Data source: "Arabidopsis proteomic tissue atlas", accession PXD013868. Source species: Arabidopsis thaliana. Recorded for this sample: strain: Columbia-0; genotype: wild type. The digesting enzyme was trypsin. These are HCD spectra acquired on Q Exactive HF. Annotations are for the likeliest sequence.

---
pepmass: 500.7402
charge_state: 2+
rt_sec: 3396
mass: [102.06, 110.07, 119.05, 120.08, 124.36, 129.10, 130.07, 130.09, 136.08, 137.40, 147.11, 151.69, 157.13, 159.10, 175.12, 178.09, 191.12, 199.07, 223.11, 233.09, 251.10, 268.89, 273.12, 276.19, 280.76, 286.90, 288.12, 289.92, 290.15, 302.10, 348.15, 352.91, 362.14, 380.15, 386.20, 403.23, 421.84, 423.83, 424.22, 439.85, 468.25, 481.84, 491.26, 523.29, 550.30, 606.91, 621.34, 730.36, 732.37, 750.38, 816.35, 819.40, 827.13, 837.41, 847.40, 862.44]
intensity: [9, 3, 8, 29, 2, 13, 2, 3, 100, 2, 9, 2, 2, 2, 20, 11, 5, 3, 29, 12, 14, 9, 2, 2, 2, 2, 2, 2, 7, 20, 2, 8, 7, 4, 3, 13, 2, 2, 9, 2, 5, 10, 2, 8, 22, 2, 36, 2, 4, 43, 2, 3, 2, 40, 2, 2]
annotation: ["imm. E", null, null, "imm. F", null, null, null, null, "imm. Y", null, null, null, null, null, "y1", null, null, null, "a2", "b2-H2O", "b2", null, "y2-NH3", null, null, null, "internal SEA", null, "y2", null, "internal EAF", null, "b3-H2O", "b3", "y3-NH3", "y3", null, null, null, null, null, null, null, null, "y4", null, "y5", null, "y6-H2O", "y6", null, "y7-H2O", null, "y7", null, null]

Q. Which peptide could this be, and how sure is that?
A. YSEAFLDR (confident, 99%)

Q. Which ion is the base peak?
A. Ion imm. Y is the peak at m/z 136.08: the immonium ion of tyrosine.

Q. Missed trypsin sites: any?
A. The peptide contains none.

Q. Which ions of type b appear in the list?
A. b2 and b3.

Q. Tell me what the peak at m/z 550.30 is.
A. You are looking at y4 at m/z 550.30, which corresponds to the last 4 residues (FLDR), charge 1+.